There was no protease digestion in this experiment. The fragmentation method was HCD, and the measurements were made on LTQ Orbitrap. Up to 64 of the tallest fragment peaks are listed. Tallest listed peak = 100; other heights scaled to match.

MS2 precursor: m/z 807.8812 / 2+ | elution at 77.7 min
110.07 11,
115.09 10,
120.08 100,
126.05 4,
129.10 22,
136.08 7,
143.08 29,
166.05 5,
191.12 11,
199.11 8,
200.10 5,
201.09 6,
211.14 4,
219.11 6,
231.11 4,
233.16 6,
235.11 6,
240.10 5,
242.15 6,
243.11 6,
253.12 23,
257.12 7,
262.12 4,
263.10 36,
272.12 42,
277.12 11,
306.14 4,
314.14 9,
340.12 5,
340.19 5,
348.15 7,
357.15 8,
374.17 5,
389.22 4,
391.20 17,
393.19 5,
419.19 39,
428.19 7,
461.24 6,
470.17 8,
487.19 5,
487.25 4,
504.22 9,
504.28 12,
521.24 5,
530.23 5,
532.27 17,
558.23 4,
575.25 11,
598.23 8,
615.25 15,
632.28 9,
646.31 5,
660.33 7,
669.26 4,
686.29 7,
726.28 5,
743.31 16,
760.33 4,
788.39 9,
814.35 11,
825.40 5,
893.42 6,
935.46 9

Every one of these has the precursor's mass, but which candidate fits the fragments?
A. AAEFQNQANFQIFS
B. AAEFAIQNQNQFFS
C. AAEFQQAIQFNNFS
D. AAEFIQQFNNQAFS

D
b and y ions with a match: 4 for A, 4 for B, 4 for C and 8 for D.

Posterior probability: 99%
Matched peaks:
253.12,y2
143.08,b2
272.12,b3
419.19,b4
532.27,b5
660.33,b6
788.39,b7
935.46,b8
235.11,y2-H2O
306.14,y3-H2O
115.09,a2
391.20,a4
504.28,a5
191.12,internal AF-CO
200.10,internal QA
201.09,internal AE
219.11,internal AF
242.15,internal IQ
243.11,internal NQ
257.12,internal QQ
262.12,internal FN
277.12,internal EF
314.14,internal NQA
348.15,internal AEF
357.15,internal NNQ
389.22,internal FIQ
428.19,internal NNQA
461.24,internal AEFI
504.22,internal QFNN
120.08,imm F